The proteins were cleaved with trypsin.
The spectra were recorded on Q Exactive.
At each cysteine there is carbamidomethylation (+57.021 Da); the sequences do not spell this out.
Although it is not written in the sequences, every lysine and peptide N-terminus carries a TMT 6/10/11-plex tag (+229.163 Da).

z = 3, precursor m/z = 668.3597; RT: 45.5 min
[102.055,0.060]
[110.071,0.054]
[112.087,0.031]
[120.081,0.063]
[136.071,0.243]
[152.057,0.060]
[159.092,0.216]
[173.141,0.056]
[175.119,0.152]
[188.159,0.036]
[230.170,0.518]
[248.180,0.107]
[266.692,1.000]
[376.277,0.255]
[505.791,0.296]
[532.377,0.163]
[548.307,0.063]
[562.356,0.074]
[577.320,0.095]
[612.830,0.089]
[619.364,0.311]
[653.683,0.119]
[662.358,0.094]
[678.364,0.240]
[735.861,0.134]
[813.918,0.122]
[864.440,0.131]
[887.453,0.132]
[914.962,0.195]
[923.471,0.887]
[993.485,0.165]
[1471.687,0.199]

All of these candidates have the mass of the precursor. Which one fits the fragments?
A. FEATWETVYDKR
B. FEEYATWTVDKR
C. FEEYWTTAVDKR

Answer: A
Matches among the b and y ions: 11 for A, 6 for B and 6 for C.

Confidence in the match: secure, 99%
Fragment ions: 102.055 = immonium E | 112.087 = immonium R-NH3 | 120.081 = immonium F | 159.092 = immonium W | 175.119 = y1 | 230.170 = intact tag | 266.692 = y2++ | 505.791 = y6++ | 532.377 = y2 | 577.320 = b3 | 662.358 = precursor-H2O+++ | 678.364 = b4 | 813.918 = y11++ | 864.440 = b5 | 914.962 = b11++ | 993.485 = b6 | 1471.687 = b10